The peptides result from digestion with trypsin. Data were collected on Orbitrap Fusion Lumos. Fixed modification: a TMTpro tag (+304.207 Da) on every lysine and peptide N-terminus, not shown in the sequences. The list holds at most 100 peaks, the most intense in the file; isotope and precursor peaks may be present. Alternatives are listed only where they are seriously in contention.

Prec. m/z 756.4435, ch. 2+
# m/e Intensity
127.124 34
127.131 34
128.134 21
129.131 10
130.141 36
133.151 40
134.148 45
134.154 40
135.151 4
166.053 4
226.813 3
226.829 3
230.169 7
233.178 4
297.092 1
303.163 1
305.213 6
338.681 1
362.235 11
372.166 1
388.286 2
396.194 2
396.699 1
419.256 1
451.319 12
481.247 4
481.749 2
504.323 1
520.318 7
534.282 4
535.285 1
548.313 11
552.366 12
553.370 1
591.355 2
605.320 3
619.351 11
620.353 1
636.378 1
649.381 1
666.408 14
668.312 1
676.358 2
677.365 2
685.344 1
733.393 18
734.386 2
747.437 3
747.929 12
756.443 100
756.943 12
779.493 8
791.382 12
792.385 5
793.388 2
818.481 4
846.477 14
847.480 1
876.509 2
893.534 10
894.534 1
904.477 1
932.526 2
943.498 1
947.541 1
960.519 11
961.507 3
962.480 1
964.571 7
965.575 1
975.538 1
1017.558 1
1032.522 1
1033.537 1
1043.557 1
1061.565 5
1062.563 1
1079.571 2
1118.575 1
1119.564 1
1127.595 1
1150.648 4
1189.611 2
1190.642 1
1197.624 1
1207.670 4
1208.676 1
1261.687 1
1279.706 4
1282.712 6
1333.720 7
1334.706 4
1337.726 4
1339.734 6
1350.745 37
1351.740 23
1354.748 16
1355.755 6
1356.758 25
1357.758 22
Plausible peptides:
- GWANLNTK [99%]
Formula: C56[13C]14H112N14[15N]4O18; Monoisotopic mass: 1510.8753 Da; Share of listed intensity explained: 69%; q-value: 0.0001; Observed mass: 1510.872 Da; Order taken from the database: none
What each peak is:
127.124  tag reporter
127.131  tag reporter
128.134  tag reporter
129.131  tag reporter
130.141  tag reporter
133.151  tag reporter
134.148  tag reporter
134.154  tag reporter
135.151  tag reporter
305.213  intact tag
362.235  b1+
372.166  internal WAN
451.319  y1+
520.318  a2+
548.313  b2+
552.366  y2+
553.370  y2+ 13C
591.355  a3+
619.351  b3+
620.353  b3+ 13C
649.381  y3-NH3+
666.408  y3+
733.393  b4+
747.437  precursor-H2O++
747.929  precursor-NH3++
756.443  precursor++
756.943  precursor++ 13C
779.493  y4+
818.481  a5+
846.477  b5+
847.480  b5+ 13C
876.509  y5-NH3+
893.534  y5+
894.534  y5+ 13C
932.526  a6+
943.498  b6-NH3+
947.541  y6-NH3+
960.519  b6+
964.571  y6+
965.575  y6+ 13C
1043.557  b7-H2O+
1061.565  b7+
1062.563  b7+ 13C
1150.648  y7+
Another precursor seems to contribute: NDAADLGAAGGMGGMGGM(ox)GGMM(ox) [z=3] - y1+ 166.053, y2+ 297.092, b2+ 534.282, b3+ 605.320, b4+ 676.358, b5+ 791.382, b8+ 1032.522